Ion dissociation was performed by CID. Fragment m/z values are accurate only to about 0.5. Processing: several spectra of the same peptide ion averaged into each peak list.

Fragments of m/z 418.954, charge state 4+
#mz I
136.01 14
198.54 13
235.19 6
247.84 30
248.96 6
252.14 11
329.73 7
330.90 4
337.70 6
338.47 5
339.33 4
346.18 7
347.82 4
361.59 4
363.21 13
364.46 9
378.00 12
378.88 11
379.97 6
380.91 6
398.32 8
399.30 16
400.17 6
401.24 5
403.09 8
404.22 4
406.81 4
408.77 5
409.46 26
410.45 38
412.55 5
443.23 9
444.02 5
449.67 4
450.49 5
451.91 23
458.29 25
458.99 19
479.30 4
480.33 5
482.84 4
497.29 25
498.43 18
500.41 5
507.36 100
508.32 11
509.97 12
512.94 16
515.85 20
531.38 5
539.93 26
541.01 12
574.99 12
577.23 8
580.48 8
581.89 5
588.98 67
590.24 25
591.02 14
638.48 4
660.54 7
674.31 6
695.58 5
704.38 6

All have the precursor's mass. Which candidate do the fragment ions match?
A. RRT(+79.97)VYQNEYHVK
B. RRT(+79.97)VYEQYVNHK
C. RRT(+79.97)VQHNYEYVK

Answer: B

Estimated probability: 0.95
Assigned peaks:
* 398.32 = y3
* 497.29 = y4
* 590.24 = y9++
* 247.84 = b3++
* 443.23 = b6++
* 507.36 = b7++
* 588.98 = b8++
* 638.48 = b9++
* 329.73 = b5-H3PO4++
* 539.93 = b8-H3PO4++
* 136.01 = Imm-Y